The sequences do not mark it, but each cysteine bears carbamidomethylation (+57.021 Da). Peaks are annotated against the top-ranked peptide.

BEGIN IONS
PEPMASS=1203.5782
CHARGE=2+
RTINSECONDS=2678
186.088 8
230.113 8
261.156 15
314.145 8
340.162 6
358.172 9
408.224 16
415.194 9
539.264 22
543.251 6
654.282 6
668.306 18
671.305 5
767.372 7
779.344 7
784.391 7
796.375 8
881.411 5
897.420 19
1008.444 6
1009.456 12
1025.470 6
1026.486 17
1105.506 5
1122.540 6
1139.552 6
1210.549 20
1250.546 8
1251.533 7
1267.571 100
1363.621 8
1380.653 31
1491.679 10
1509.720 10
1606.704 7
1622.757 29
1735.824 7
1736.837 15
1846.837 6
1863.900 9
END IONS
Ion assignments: 261.156 y2, 408.224 y3, 539.264 y4, 668.306 y5, 897.420 y7, 1025.470 y8, 1210.549 y10, 1267.571 y11, 1380.653 y12, 1622.757 y14, 1863.900 y16, 186.088 b2, 314.145 b3, 415.194 b4, 543.251 b5, 671.305 b6, 784.391 b7, 1026.486 b9, 779.344 y6-NH3, 1008.444 y8-NH3, 1250.546 y11-NH3, 1363.621 y12-NH3, 1491.679 y13-NH3, 654.282 b6-NH3, 767.372 b7-NH3, 881.411 b8-NH3, 230.113 int QT, 340.162 int QQT-H2O, 358.172 int QQT
Best match: GQQTQQLNQIGGQQTQEMFNK (0.99)
Protein's organism: Sordaria macrospora; Measured neutral mass: 2405.142 Da

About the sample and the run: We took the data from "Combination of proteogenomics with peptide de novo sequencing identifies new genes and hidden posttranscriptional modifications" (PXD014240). Organism(s): Sordaria macrospora. Sample conditions: strain: R19027 (wild type); genotype: wild type; genome: PRJNA391581; material: mycelium; time: 7 days; medium: BMM liquid medium; method: trypsin digestion, pH 8. The proteins underwent trypsin digestion.